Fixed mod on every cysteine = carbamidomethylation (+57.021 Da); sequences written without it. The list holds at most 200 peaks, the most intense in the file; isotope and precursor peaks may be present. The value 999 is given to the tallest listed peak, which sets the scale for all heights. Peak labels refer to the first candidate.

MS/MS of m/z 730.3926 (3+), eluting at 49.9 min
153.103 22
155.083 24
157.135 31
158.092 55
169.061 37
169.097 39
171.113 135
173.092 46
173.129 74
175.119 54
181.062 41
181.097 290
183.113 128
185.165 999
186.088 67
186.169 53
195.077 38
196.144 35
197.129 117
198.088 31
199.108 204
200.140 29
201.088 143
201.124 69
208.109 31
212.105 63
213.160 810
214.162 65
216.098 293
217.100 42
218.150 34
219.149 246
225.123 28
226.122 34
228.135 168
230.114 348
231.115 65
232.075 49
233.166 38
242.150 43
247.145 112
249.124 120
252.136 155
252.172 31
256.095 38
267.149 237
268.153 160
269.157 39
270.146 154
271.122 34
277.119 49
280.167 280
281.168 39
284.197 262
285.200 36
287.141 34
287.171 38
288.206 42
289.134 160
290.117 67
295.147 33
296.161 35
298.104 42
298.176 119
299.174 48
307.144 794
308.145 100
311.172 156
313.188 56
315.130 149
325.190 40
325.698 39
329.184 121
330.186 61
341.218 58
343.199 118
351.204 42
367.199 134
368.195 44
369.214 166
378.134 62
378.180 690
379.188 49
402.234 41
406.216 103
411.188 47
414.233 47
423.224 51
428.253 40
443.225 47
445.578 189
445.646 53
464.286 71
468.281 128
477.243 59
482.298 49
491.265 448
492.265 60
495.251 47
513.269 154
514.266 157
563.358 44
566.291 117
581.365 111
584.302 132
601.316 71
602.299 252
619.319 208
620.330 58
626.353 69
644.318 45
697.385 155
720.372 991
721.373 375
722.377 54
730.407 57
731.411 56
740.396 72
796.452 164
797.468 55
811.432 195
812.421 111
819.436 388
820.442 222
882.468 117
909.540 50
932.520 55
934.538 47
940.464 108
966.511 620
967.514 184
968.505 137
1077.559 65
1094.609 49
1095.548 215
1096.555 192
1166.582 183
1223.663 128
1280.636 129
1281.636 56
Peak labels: y2 at 307.144, y3 at 378.180, y4 at 491.265, y5 at 619.319, y6 at 720.372, y7 at 819.436, y8 at 966.511, y9 at 1095.548, y10 at 1166.582, y11 at 1280.636, b2 at 213.160, b3 at 284.197, b5 at 482.298, b6 at 581.365, b8 at 796.452, b9 at 909.540, b11 at 1094.609, b12 at 1223.663, y2-18 at 289.134, y2-17 at 290.117, y5-17 at 602.299, b5-18 at 464.286, b6-18 at 563.358, a2 at 185.165, int(NA-28) at 158.092, int(AP) at 169.097, int(VA) at 171.113, int(AE-28) at 173.092, int(TV-28) at 173.129, int(PT-18) at 181.097, int(TV-18) at 183.113, int(NA) at 186.088, int(SQ-18) at 198.088, int(PT) at 199.108, int(IN-28) at 200.140, int(AE) at 201.088, int(TV) at 201.124, int(TQ-18) at 212.105, int(SQ) at 216.098, int(FV-28) at 219.149, int(IN) at 228.135, int(TQ) at 230.114, int(AC) at 232.075, int(QI) at 242.150, int(FV) at 247.145, int(EF-28) at 249.124, int(APT-18) at 252.136, int(APT) at 270.146, int(EF) at 277.119, int(PTV-18) at 280.167, int(PTV) at 298.176, int(INA) at 299.174, int(SQI-18) at 311.172, int(QLA) at 313.188, int(NAE) at 315.130, int(SQI) at 329.184, int(TQL) at 343.199, int(VAPT) at 369.214, int(TQLA) at 414.233, int(VSQI) at 428.253, int(SQIN) at 443.225, int(PTVSQ) at 513.269, int(PTVSQI) at 626.353, a2 isotope at 186.169, b2 isotope at 214.162, int(SQ) isotope at 217.100, int(TQ) isotope at 231.115, int(PTV-18) isotope at 281.168, b3 isotope at 285.200, y2 isotope at 308.145, int(SQI) isotope at 330.186, y4 isotope at 492.265, y6 isotope at 721.373, y6 2nd isotope at 722.377, y7 isotope at 820.442, y8 isotope at 967.514, y9 isotope at 1096.555, y11 isotope at 1281.636
Candidate: IVAPTVSQINAEFVTQLACK (confidence 99%)
Modified residues: only the fixed ones
Calculated monoisotopic mass: 2188.1562 Da
Mass error: -0.1 ppm
Bonds covered: 15 of 19
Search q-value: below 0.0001
Source protein: RNA helicase aquarius (AQR, O60306)
Organism: Homo sapiens
Observed mass: 2188.156 Da
Order not fixed by the main ion series: I1-V2, P4-T5, S7-Q8, C19-K20

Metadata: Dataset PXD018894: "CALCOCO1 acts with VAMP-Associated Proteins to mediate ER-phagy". The sample was prepared from Homo sapiens. GFP immunoprecipitation (µMACS), SDS-PAGE, in-gel reduction, alkylation and trypsin digestion, C18 tip cleanup; EASY-nLC1000 with 50 cm C18 EASY-Spray column, 50 min gradient; Q Exactive, data-dependent Top10. The sample: strain: Flp-In T-REx HEK293; material: cell lysate; genotype: stable expression of EGFP-CALCOCO1; treatment: bait: EGFP-CALCOCO1; extract: GFP immunoprecipitate. The protease here was trypsin. The measurements used Q Exactive as the mass spectrometer and HCD for fragmentation.